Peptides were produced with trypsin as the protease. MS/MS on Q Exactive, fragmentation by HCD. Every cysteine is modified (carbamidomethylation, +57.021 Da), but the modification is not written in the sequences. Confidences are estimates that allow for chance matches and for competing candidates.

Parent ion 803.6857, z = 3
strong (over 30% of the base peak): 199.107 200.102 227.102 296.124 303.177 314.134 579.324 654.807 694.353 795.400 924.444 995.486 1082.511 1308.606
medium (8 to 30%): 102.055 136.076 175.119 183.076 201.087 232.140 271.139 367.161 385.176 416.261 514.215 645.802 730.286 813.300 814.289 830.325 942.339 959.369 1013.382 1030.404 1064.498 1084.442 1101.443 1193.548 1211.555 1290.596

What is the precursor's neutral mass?
2408.035 Da, the result of (m/z minus 1.00728) times 3.

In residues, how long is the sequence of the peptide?
A total of 23 residues.

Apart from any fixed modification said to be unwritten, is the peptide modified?
No modification to report.

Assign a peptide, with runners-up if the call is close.
- AQANSDNEEAAPESAETDYLAGR (near certain)

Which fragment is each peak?
175.119 → y1
232.140 → y2
303.177 → y3
416.261 → y4
579.324 → y5
694.353 → y6
795.400 → y7
924.444 → y8
995.486 → y9
1082.511 → y10
1211.555 → y11
1308.606 → y12
654.807 → y12++
200.102 → b2
271.139 → b3
830.325 → b8
959.369 → b9
1030.404 → b10
1101.443 → b11
1064.498 → y10-H2O
1193.548 → y11-H2O
1290.596 → y12-H2O
645.802 → y12-H2O++
183.076 → b2-NH3
813.300 → b8-NH3
942.339 → b9-NH3
1013.382 → b10-NH3
199.107 → internal PE-CO
201.087 → internal EA
227.102 → internal PE
296.124 → internal PES-H2O
314.134 → internal PES
514.215 → internal PESAE
102.055 → E immonium
136.076 → Y immonium

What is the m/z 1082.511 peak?
The signal at m/z 1082.511 is annotated y10: the last 10 residues (SAETDYLAGR), charge 1+.

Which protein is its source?
Limiting CO2-inducible protein B/C beta carbonyic anhydrase domain-containing protein (D9Q98_008914, A0A9D4TGW2), residues 83 to 105.

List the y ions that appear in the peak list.
y1, y2, y3, y4, y5, y6, y7, y8, y9, y10, y11 and y12.